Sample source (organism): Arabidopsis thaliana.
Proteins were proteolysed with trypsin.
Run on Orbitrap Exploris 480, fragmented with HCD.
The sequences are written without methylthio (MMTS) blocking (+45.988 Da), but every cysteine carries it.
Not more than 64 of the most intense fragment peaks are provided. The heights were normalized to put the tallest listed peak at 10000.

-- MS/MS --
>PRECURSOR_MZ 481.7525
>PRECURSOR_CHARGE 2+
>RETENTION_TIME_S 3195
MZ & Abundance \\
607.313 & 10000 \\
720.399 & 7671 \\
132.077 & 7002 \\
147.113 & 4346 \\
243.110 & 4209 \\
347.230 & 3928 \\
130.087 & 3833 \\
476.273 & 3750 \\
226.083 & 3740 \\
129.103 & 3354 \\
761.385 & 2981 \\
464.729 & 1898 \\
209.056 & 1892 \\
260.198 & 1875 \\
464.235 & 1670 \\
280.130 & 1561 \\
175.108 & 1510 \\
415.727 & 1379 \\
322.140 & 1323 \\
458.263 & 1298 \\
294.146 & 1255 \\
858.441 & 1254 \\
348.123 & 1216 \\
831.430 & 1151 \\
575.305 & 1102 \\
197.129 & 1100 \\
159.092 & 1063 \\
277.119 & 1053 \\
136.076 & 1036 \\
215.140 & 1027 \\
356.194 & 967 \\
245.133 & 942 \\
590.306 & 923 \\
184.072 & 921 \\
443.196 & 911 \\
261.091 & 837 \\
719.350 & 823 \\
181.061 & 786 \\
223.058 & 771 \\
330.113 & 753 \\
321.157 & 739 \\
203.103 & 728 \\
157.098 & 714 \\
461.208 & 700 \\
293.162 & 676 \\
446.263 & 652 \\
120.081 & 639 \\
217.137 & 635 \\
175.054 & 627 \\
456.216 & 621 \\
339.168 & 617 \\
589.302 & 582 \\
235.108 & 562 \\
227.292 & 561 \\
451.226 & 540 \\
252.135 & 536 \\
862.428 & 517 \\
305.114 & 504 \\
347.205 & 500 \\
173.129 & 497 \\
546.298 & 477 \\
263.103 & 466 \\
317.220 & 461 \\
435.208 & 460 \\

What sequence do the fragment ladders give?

The precursor's neutral mass is 961.490 Da, given m/z 481.7525 and charge 2+.

From a start of water plus a proton (19.018), the y ions read from the C-terminal end:
y1 147.113: +128.095 = K
y2 260.198: +113.085 = L/I
y3 347.230: +87.032 = S
y4 476.273: +129.043 = E
y5 607.313: +131.040 = M
y6 720.399: +113.086 = L/I
The gap from the last y ion to the whole peptide (MH+) is 242.10, which corresponds to a gap (could be N + Q, in either order)

b series | from N-terminus | start H+ (1.007):
b2 243.110: +242.103 = a gap (could be N + Q, in either order)
b3 356.194: +113.084 = L/I

Together the steps give [242.103 Da]LMESLK, with each open stretch written as its mass. L = Leu or Ile.

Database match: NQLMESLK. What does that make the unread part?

NQ accounts for the 242.103 gap (calc. 242.102).
Calculated mass 961.490 Da; observed 961.490 Da.

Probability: 99%
Peak annotations: {"y1+": 147.113, "y2+": 260.198, "y3+": 347.230, "y4+": 476.273, "y5+": 607.313, "y6+": 720.399, "b2+": 243.110, "b3+": 356.194, "y1-H2O+": 129.103, "y1-NH3+": 130.087, "y4-H2O+": 458.263, "y5-H2O+": 589.302, "y7-NH3+": 831.430, "y7-H2O++": 415.727, "b2-NH3+": 226.083, "b3-NH3+": 339.168, "int LM-CO": 217.137, "int LM": 245.133, "int ME": 261.091, "int MES-H2O": 330.113, "int MES": 348.123, "int LMES": 461.208}